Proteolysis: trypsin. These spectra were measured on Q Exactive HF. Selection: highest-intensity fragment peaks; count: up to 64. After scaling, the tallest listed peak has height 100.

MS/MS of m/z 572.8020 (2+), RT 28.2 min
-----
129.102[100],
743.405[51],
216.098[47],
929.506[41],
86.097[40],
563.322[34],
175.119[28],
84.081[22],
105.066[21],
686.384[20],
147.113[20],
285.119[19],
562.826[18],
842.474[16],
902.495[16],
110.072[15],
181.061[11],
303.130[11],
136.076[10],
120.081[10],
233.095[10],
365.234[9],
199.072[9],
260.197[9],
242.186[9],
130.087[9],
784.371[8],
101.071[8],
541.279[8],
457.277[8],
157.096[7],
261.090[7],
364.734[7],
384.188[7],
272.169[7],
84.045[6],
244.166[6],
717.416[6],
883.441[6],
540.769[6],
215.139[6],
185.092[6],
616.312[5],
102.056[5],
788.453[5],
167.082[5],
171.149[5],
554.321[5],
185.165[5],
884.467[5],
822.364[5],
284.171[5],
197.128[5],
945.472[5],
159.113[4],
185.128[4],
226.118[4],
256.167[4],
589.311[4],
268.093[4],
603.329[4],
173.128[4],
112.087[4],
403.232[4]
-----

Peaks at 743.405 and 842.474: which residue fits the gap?
Spacing 99.069 -> valine (V), residue mass 99.068.

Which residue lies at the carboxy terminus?
Arginine, written R.

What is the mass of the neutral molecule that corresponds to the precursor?
By the relation M = (m/z − 1.00728) × 2, M is 1143.589 Da.

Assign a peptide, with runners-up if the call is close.
  SQSVGPSVVER: 0.99

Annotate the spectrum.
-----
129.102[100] [none],
743.405[51] [y7],
216.098[47] [b2],
929.506[41] [y9],
86.097[40] [none],
563.322[34] [none],
175.119[28] [y1],
84.081[22] [none],
105.066[21] [none],
686.384[20] [y6],
147.113[20] [none],
285.119[19] [b3-18],
562.826[18] [none],
842.474[16] [y8],
902.495[16] [none],
110.072[15] [none],
181.061[11] [none],
303.130[11] [b3],
136.076[10] [none],
120.081[10] [none],
233.095[10] [none],
365.234[9] [none],
199.072[9] [b2-17],
260.197[9] [none],
242.186[9] [none],
130.087[9] [none],
784.371[8] [none],
101.071[8] [immonium Q],
541.279[8] [none],
457.277[8] [none],
157.096[7] [none],
261.090[7] [none],
364.734[7] [none],
384.188[7] [b4-18],
272.169[7] [none],
84.045[6] [immonium E-18],
244.166[6] [none],
717.416[6] [none],
883.441[6] [none],
540.769[6] [none],
215.139[6] [none],
185.092[6] [none],
616.312[5] [none],
102.056[5] [immonium E],
788.453[5] [none],
167.082[5] [none],
171.149[5] [none],
554.321[5] [none],
185.165[5] [none],
884.467[5] [none],
822.364[5] [none],
284.171[5] [none],
197.128[5] [none],
945.472[5] [none],
159.113[4] [none],
185.128[4] [none],
226.118[4] [none],
256.167[4] [none],
589.311[4] [none],
268.093[4] [none],
603.329[4] [none],
173.128[4] [none],
112.087[4] [immonium R-17],
403.232[4] [y3]
-----

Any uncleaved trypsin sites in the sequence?
None present.

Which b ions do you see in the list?
b2 and b3.

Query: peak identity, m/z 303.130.
You are looking at b3 at m/z 303.130, which corresponds to the first 3 residues (SQS), charge 1+.

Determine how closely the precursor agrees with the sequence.
m/z (calc) = 572.8015; error = +0.9 ppm.